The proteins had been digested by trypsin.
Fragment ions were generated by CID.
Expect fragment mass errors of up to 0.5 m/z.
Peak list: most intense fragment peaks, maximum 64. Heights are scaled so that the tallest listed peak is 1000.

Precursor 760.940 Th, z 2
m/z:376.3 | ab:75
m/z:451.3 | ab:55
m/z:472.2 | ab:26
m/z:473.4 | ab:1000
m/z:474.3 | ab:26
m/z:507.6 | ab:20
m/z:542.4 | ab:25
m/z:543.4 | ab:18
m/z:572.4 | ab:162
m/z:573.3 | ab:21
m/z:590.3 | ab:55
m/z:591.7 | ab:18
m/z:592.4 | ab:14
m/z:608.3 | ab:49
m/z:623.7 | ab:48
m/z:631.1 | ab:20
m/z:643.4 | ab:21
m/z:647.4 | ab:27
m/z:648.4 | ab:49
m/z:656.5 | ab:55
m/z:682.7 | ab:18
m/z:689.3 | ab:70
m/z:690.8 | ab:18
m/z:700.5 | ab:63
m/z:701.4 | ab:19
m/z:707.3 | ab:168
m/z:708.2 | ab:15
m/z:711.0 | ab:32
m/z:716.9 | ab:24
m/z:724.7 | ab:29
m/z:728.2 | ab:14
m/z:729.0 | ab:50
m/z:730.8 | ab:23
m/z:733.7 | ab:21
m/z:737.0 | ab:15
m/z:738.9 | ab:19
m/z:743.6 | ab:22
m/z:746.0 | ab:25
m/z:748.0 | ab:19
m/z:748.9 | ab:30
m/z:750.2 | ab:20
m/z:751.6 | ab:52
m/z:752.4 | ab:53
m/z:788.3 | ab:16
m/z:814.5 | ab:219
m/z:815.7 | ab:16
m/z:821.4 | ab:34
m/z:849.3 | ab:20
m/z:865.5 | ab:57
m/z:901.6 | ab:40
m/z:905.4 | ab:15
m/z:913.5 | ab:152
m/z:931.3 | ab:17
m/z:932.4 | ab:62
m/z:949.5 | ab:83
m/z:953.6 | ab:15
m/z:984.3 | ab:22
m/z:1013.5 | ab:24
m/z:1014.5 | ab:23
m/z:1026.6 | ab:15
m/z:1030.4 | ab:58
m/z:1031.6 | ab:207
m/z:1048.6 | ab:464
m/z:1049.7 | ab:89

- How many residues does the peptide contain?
  Peptide length = 11 residues.

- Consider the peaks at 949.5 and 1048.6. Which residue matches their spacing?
  Gap 99.1: valine (V), residue mass 99.1.

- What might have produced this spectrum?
  1) FLM[Oxidation]SLVNQVPK[TMT6plex] 0.99

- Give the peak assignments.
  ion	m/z
y1	376.3
y2	473.4
y2 isotope	474.3
y3	572.4
y3 isotope	573.3
b5-H2O	590.3
b5	608.3
b6-H2O	689.3
y4	700.5
y4 isotope	701.4
b6	707.3
b6 isotope	708.2
y5	814.5
y5 isotope	815.7
b7	821.4
y6	913.5
b8-NH3	932.4
b8	949.5
b9-NH3	1031.6
b9	1048.6
b9 isotope	1049.7

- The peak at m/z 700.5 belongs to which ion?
  It is y4 at m/z 700.5: the last 4 residues (QVPK), charge 1+.

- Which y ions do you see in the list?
  y1, y2, y3, y4, y5 and y6.